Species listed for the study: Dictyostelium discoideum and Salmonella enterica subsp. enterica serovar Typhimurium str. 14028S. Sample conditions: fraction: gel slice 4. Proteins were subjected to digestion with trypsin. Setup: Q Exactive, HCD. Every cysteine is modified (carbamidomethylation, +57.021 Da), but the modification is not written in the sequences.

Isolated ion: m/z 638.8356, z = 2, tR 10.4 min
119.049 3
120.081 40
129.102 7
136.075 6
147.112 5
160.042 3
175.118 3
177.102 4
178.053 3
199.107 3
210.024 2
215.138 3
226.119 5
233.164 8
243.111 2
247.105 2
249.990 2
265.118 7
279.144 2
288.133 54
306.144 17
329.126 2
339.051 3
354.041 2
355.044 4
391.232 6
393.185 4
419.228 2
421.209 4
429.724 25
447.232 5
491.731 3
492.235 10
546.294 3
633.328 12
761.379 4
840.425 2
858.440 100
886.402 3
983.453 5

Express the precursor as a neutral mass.
It comes to 1275.657 Da, via (m/z − 1.00728) × 2.

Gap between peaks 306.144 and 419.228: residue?
The gap comes to 113.084. The residue that fits is leucine or isoleucine (L/I), residue mass 113.084.

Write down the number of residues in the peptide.
12 residues in total.

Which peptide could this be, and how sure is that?
GTFIPQSVSQGR
Certainty: high, 99%
Runners-up: n/a

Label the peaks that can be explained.
y1 175.118, y4 447.232, y5 546.294, y6 633.328, y7 761.379, y8 858.440, y8(2+) 429.724, b3 306.144, b4 419.228, y8-H2O 840.425, y8-NH3(2+) 421.209, b3-H2O 288.133, a4 391.232, int PQ 226.119, imm(F) 120.081